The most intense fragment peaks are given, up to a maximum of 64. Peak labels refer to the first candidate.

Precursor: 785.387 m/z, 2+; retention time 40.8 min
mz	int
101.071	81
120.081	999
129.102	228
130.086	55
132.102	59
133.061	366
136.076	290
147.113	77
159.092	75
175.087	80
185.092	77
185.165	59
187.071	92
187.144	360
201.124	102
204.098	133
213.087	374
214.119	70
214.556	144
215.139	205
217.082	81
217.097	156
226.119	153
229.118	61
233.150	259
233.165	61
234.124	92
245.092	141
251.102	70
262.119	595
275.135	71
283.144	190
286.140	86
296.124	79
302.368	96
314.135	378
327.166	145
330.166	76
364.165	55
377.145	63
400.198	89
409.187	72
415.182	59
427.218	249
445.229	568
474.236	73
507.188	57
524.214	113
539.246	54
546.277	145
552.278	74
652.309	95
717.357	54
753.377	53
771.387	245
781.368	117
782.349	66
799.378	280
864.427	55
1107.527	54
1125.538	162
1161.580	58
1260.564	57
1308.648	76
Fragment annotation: immonium Q (101.071); immonium F (120.081); y1 (132.102); internal PD-28 (185.092); internal PD (213.087); y2-18 (215.139); internal DT (217.082); internal PQ (226.119); y2 (233.150); a2 (234.124); b2-17 (245.092); b2 (262.119); internal TPD-18 (296.124); internal TPD (314.135); internal PQT (327.166); y3-18 (330.166); internal NFD (377.145); b3 (409.187); internal TPDT (415.182); y4-18 (427.218); y4 (445.229); internal FPQT (474.236); b4-17 (507.188); b4 (524.214); internal PQTPD (539.246); y5 (546.277); b5 (652.309); y7-18 (753.377); y7 (771.387); b6-18 (781.368); b6-17 (782.349); b6 (799.378); b9-18 (1107.527); b9 (1125.538); y10 (1161.580); y11 (1308.648)
Candidate: FNFDKFPQTPDTL
Conf.: confident, 99%
Modifications: none | Matched intensity: 66% | Protein match: Carbamoyl phosphate synthase large chain (carB, A0AAN5KRW8) | Neutral mass: 1568.759 Da | Cleavage: one end was not made by the enzyme | Residues whose order the peaks leave open: F1-N2, P7-Q8, P10-D11

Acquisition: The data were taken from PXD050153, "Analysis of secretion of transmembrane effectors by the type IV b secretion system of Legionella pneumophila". The biological source of the sample is Legionella pneumophila. The proteins had been digested by trypsin. Instrument = Q Exactive; fragmentation = HCD.